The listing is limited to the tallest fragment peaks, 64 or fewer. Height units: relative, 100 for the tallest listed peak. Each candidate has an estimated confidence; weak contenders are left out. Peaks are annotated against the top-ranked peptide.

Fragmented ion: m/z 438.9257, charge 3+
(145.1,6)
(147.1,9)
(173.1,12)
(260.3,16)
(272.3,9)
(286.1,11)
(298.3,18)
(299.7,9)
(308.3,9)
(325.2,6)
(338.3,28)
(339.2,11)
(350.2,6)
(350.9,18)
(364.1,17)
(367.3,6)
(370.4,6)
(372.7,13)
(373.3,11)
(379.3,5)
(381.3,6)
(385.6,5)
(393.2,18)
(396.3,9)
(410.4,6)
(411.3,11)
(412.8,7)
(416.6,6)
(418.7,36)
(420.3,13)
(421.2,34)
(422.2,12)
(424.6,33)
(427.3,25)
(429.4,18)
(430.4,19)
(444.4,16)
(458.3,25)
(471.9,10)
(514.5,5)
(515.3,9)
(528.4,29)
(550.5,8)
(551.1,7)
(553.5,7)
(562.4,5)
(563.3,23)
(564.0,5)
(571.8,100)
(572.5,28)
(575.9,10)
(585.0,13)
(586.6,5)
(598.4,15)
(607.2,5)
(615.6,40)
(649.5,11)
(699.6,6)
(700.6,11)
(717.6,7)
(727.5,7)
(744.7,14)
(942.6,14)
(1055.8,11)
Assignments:
147.1 y1 +K
260.3 y2 +L
373.3 y3 +I
444.4 y4 +A
615.6 y5 +K[Carbamyl]
308.3 y5++
744.7 y6 +E
429.4 y7++ +I
515.3 y9++ +GD
571.8 y10++ +I
173.1 b2 +TA
458.3 b5 +IGD
700.6 b7 +IE
350.9 b7++
942.6 b9 +K[Carbamyl]A
471.9 b9++
1055.8 b10 +I
528.4 b10++
585.0 b11++ +L
727.5 y6-NH3
575.9 b11-H2O++
145.1 a2
427.3 b8-H2O++ or y4-NH3
Call: TAIGDIEK[Carbamyl]AILK, 90%
Molecular formula: C58H103N15O19 | Calculated mass: 1313.7555 Da | Mass error: -0.1 ppm | Protein match: Ribosome-recycling factor (frr, P81101) | Residues: 73-84 | Species: Bacillus subtilis | Observed mass: 1313.755 Da

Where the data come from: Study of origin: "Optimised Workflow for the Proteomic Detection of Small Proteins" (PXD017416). This sample is of Bacillus subtilis subsp. subtilis str. 168 origin. Sample details: strain: 168 trp+; material: cells; extract: Lys-C digest; method: LTQ Orbitrap Elite, CID. Fragmentation technique: CID. Fragment m/z values are accurate only to about 0.5.